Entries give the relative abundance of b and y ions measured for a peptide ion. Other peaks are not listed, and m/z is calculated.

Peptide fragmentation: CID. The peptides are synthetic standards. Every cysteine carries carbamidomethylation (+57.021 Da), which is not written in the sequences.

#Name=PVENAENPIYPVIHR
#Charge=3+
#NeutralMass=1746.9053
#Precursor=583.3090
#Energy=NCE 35
mz             rel_int (%)    assignment
175.12         2              y1
197.13         4              b2
213.13         1              y3^2+
311.20         21             y5^2+
312.18         12             y2
326.17         3              b3
392.73         35             y6^2+
425.26         8              y3
440.21         2              b4
449.27         1              y7^2+
497.80         14             y8^2+
511.25         4              b5
524.33         7              y4
554.82         6              y9^2+
619.34         2              y10^2+
621.38         100            y5
640.29         8              b6
654.86         3              y11^2+
711.88         11             y12^2+
754.34         54             b7
776.40         44             y13^2+
784.45         86             y6
787.40         5              b14^2+
825.93         7              y14^2+
851.39         4              b8
897.53         3              y7
964.47         42             b9
994.58         2              y8
1127.54        7              b10
1237.67        1              y10
1323.66        1              b12

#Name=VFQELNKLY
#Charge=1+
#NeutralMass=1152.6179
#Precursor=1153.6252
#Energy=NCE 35
mz             rel_int (%)    assignment
375.20         1              b3
423.26         2              y3
504.25         5              b4
537.30         3              y4
617.33         10             b5
650.39         2              y5
731.37         11             b6
779.43         2              y6
859.47         12             b7
907.49         1              y7
972.55         100            b8
1054.56        1              y8

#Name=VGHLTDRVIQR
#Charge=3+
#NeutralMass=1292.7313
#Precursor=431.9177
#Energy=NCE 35
mz             rel_int (%)    assignment
152.09         1              y2^2+
157.10         3              b2
175.12         4              y1
208.63         1              y3^2+
258.17         1              y4^2+
294.16         20             b3
303.18         3              y2
312.16         3              b6^2+
336.22         39             y5^2+
390.21         7              b7^2+
393.73         6              y6^2+
407.24         12             b4
416.26         5              y3
439.75         2              b8^2+
444.26         69             y7^2+
496.29         2              b9^2+
500.80         100            y8^2+
508.29         1              b5
515.33         3              y4
560.32         7              b10^2+
569.33         52             y9^2+
597.84         69             y10^2+
623.31         7              b6
671.43         1              y5
878.48         1              b8
991.57         1              b9

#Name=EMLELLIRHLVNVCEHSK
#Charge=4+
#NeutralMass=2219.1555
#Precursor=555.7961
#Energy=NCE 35
mz             rel_int (%)    assignment
167.42         4              y4^3+
186.11         1              y3^2+
234.14         4              y2
253.79         1              y6^3+
261.09         1              b2
330.64         8              y5^2+
362.52         1              y9^3+
371.20         5              y3
374.17         2              b3
379.21         1              b9^3+
380.18         6              y6^2+
408.20         3              y10^3+
416.91         1              b10^3+
437.20         4              y7^2+
449.93         1              b11^3+
460.24         12             y11^3+
486.73         18             y8^2+
497.93         27             y12^3+
500.25         14             y4
503.22         1              b4
535.63         61             y13^3+
543.27         6              y9^2+
568.32         1              b9^2+
573.32         32             y14^3+
611.80         16             y10^2+
616.30         39             b5
616.34         39             y15^3+
654.03         100            y16^3+
660.28         17             y5
674.39         2              b11^2+
689.85         2              y11^2+
692.02         9              b17^3+
729.39         1              b6
731.42         1              b12^2+
746.40         4              y12^2+
759.35         4              y6
780.95         6              b13^2+
802.94         3              y13^2+
842.47         1              b7
859.48         2              y14^2+
860.97         2              b14^2+
873.39         7              y7
924.00         1              y15^2+
925.49         1              b15^2+
972.46         2              y8
980.54         2              y16^2+
994.02         1              b16^2+
998.57         1              b8
1037.53        1              b17^2+
1085.54        1              y9

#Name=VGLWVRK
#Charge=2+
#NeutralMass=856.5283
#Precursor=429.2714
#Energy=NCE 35
mz             rel_int (%)    assignment
147.11         5              y1
157.10         5              b2
270.18         8              b3
294.68         8              y4^2+
303.21         10             y2
351.23         81             y5^2+
356.22         3              b6^2+
379.74         100            y6^2+
402.28         43             y3
456.26         8              b4
555.33         4              b5
588.36         83             y4
701.45         15             y5
711.43         18             b6
758.47         22             y6

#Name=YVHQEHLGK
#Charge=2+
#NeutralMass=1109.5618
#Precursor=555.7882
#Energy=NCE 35
mz             rel_int (%)    assignment
204.13         8              y2
227.64         1              y4^2+
263.14         5              b2
264.63         1              b4^2+
292.16         1              y5^2+
317.22         8              y3
329.15         1              b5^2+
356.19         1              y6^2+
400.20         15             b3
424.72         100            y7^2+
454.22         9              b7^2+
454.28         9              y4
474.26         11             y8^2+
482.74         7              b8^2+
528.26         9              b4
583.32         12             y5
657.30         16             b5
711.38         27             y6
794.36         9              b6
848.44         18             y7
907.44         11             b7
947.51         1              y8
964.46         5              b8